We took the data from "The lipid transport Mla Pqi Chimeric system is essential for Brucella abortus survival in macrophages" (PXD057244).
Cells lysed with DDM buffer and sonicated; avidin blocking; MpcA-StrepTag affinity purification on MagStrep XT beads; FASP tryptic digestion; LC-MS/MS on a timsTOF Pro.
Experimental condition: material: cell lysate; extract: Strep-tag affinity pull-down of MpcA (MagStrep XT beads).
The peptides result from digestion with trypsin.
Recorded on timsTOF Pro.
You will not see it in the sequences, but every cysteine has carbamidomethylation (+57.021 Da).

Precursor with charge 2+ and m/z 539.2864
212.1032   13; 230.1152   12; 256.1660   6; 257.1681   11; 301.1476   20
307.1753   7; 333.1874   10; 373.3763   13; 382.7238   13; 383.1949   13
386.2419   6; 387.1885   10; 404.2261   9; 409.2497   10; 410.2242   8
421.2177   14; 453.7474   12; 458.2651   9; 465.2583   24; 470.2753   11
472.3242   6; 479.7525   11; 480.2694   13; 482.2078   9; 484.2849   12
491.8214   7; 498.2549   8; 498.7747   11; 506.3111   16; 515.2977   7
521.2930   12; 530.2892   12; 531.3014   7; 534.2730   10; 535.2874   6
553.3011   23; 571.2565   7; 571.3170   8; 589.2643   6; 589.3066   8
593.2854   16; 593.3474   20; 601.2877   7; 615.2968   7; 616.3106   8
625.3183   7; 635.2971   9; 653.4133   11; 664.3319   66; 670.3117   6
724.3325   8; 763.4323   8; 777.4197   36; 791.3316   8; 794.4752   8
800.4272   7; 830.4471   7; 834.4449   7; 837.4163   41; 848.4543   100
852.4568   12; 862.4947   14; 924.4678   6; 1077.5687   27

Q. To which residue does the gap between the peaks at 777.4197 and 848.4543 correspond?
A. The separation is 71.0346, consistent with alanine (A) at residue mass 71.0371.

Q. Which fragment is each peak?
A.
y8	848.4543
y6	664.3319
y7	777.4197
b3	301.1476
y5	593.2854
b2-H2O	212.1032
b2	230.1152
precursor-H2O++	530.2892
y9-H2O++	479.7525
int. AEVS	387.1885
y8-H2O	830.4471
b8	800.4272
int. ALA	256.1660

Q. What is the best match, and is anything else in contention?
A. TQALAEVSMK [high]